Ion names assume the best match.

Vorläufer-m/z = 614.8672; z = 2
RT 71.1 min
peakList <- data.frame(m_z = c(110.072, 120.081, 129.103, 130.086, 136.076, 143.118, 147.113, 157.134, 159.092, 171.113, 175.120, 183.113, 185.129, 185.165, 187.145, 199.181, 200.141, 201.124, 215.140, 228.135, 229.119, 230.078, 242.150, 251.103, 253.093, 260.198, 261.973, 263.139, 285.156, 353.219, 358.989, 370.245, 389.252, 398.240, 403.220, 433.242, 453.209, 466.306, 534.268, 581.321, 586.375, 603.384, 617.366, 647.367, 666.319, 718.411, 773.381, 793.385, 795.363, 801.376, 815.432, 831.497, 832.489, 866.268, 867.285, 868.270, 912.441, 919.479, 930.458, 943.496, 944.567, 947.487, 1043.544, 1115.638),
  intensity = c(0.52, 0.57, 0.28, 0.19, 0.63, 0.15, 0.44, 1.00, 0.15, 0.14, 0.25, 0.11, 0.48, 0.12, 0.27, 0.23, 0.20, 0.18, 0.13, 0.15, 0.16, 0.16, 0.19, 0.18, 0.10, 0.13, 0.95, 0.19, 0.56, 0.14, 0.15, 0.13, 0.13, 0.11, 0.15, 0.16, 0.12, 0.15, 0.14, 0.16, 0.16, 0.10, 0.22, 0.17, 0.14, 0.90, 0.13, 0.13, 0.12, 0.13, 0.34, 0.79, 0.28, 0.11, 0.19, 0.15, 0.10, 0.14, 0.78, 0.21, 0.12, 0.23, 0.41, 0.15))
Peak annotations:
| m/z | ion |
|---|---|
| 175.120 | y1 |
| 389.252 | y3 |
| 617.366 | y5 |
| 718.411 | y6 |
| 831.497 | y7 |
| 944.567 | y8 |
| 1115.638 | y10 |
| 171.113 | b2 |
| 285.156 | b3 |
| 398.240 | b4 |
| 143.118 | a2 |
| 370.245 | a4 |
Match: LGNLLTLDLTR (prob. 99%)
PTMs: none | Calculated mass: 1227.7187 Da | Error: +0.9 ppm | Cleavages seen: 8 of 10 | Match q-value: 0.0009 | Measured neutral mass: 1227.720 Da | Specificity: one end was not made by the enzyme | Residues whose order the peaks leave open: L7-D8, L9-T10

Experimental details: This one is from Danio rerio. Recorded for this sample: material: gastrointestinal tract. Digestion protease: trypsin. Instrument and fragmentation method: Q Exactive HF, HCD.